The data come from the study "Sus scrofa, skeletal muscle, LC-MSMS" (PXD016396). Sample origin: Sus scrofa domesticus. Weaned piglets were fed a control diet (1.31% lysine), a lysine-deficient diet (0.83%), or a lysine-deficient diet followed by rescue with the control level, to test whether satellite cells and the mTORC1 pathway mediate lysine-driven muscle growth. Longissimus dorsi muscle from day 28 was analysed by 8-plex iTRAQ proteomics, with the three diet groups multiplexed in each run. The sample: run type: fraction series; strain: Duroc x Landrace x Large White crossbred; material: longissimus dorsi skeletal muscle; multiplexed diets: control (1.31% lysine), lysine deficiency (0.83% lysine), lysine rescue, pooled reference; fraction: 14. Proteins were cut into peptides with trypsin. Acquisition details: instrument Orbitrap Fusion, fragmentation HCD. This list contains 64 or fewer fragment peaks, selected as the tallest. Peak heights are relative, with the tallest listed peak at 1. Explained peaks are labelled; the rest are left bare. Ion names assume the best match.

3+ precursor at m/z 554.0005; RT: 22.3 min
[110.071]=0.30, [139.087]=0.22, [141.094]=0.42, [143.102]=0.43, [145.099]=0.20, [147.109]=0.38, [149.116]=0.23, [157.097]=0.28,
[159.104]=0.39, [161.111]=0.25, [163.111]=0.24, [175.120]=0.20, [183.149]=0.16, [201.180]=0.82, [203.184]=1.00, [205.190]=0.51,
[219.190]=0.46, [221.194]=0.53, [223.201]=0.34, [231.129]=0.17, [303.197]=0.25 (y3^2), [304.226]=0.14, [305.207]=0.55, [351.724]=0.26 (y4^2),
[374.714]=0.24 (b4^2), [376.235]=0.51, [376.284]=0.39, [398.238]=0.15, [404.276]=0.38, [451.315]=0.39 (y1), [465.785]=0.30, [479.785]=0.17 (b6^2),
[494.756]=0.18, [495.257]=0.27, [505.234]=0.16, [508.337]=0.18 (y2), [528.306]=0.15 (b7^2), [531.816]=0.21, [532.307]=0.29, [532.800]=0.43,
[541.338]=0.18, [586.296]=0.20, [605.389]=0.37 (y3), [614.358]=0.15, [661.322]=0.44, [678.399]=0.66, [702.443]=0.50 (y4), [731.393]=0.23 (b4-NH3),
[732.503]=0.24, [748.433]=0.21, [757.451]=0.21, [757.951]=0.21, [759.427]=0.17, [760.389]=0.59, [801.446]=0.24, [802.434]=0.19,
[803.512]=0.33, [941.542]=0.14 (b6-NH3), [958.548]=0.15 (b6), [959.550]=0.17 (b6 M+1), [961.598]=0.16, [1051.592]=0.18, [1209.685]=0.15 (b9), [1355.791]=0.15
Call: (itraq8)-ASERPLPPGK(itraq8)
Certainty: very strong
PTMs: an iTRAQ 8-plex tag on the N-terminus and an iTRAQ 8-plex tag on K10
Molecular formula: C60[13C]14H126N20[15N]2O20
Calculated monoisotopic mass: 1658.9929 Da
Precursor mass error: -8.0 ppm
Intensity explained: 17%
Bonds covered: 5 of 9
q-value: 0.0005
Order taken from the database: A1-R4, P5-L6